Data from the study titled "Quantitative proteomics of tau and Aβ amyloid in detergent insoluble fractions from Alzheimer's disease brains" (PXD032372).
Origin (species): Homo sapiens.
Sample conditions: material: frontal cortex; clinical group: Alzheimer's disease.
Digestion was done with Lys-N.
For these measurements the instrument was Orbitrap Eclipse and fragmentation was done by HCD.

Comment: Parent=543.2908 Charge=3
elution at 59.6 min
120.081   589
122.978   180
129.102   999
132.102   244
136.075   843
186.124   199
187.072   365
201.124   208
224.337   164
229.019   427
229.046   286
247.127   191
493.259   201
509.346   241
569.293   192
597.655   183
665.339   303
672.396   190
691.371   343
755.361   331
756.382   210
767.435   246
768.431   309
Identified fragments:
ion	m/z
y(1)	132.102
y(2)	247.127
y(5)	569.293
b(2)	186.124
b(5)	509.346
b(6)	672.396
b(12)^2+	691.371
immonium Y	136.075
Top candidate: KGPLLYC(+57.02)ARPPQDL (fairly high)
Molecular formula: C73H118N20O20S | Calculated monoisotopic mass: 1626.8552 Da | Precursor mass error: -2.8 ppm | Share of listed intensity explained: 33% | Bond coverage: 6 of 13 | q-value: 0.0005 | Taxon: Homo sapiens | Residues whose order the peaks leave open: K1-G2, P3-L5, C7-R9, P10-Q12